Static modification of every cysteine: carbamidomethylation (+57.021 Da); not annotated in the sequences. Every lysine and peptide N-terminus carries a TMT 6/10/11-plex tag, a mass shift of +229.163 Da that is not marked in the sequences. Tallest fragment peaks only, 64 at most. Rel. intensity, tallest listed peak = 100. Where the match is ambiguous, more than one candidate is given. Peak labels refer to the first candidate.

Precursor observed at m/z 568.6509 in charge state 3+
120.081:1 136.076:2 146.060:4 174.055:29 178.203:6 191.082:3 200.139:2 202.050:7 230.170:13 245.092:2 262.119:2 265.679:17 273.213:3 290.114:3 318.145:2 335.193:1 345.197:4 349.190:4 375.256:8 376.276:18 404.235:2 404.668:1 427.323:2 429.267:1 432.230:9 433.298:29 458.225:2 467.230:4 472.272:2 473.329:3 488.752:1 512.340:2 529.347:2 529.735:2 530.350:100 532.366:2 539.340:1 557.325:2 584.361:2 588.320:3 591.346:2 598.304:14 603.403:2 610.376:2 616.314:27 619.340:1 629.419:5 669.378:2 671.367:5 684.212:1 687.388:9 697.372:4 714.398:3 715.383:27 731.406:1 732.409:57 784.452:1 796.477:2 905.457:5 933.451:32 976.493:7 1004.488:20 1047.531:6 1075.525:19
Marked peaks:
376.276: y1
433.298: y2
530.350: y3
265.679: y3^2
629.419: y4
345.197: b1
432.230: b2
616.314: b4
715.383: b5
933.451: b6
1004.488: b7
1075.525: b8
512.340: y3-H2O
671.367: y11-H2O^2
598.304: b4-H2O
697.372: b5-H2O
404.235: a2
588.320: a4
687.388: a5
905.457: a6
976.493: a7
1047.531: a8
262.119: W[Dioxidation]A-CO internal
290.114: W[Dioxidation]A internal
318.145: VW[Dioxidation] internal
230.170: intact tag
Ranked matches:
  DSPSVW[Dioxidation]AAVPGK (0.90)
Modifications: dioxidation on W6
Calculated mass: 1702.9296 Da
Error: +0.8 ppm
Matched intensity: 69%
Bonds covered: 10 of 11
From protein: Profilin-1 (Pfn1, P62962)
Location: 27-38
Measured neutral mass: 1702.931 Da
Residues the ladder does not order: P3-S4

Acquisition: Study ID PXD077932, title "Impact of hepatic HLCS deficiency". Source species: Mus musculus. Conditions of this sample: run type: fraction series; material: liver; genotype: Hlcs floxed; time: 24 h fasted; tmt mix: eGFP-injected control and iCre-injected Hlcs liver knockout; fraction: 6. Enzymatic digestion was performed using trypsin. Fragmentation: HCD; instrument: Orbitrap Fusion Lumos.